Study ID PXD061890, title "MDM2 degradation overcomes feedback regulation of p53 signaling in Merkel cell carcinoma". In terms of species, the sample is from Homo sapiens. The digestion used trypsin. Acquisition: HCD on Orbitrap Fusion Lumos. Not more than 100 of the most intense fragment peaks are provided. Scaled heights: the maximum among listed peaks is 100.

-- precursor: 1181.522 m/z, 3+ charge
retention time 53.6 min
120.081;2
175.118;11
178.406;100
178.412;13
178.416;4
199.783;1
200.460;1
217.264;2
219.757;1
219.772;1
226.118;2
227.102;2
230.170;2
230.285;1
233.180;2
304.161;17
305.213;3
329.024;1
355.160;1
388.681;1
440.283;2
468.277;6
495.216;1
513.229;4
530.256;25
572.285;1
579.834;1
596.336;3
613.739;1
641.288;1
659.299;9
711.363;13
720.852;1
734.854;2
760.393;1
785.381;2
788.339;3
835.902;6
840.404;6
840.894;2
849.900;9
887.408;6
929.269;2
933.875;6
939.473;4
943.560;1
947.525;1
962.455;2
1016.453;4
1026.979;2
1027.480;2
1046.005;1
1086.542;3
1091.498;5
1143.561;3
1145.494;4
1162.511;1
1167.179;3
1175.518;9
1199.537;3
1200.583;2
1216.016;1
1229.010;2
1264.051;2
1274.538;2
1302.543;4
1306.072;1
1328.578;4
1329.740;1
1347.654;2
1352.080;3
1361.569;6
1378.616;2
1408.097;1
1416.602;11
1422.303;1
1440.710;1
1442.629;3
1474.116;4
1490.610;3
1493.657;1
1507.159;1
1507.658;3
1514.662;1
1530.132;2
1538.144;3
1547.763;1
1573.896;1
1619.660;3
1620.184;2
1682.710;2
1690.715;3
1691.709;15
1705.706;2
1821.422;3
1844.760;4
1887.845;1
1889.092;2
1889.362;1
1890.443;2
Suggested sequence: [+304.2071]-YQDEVFGGFVTEPQEESEEEVEEPEER plus a sodium ion in place of a proton (+21.982 Da), site not determined (high, 90%)
Protein match: Ras GTPase-activating protein-binding protein 1 (G3BP1, Q13283); Residues: 133-159; Neutral mass: 3541.544 Da
Fragment matches: 120.081: imm. F, 175.118: y_1+, 226.118: PQ internal, 227.102: EP internal, 304.161: y_2+, 305.213: whole tag, 355.160: PQE internal, 440.283: a_1+, 468.277: b_1+, 513.229: y_4-NH3+, 530.256: y_4+, 596.336: b_2+, 641.288: y_5-H2O+, 659.299: y_5+, 711.363: b_3+, 788.339: y_6+, 840.404: b_4+, 887.408: y_7+, 939.473: b_5+, 1016.453: y_8+, 1086.542: b_6+, 1143.561: b_7+, 1145.494: y_9+, 1175.518: precursor-H2O+++, 1200.583: b_8+, 1229.010: y_21++, 1274.538: y_10+, 1302.543: y_22++, 1347.654: b_9+, 1352.080: y_23++, 1361.569: y_11+, 1408.097: y_24-NH3++, 1416.602: y_24++, 1474.116: y_25++, 1490.610: y_12+, 1538.144: y_26++, 1547.763: b_11+, 1619.660: y_13+, 1844.760: y_15+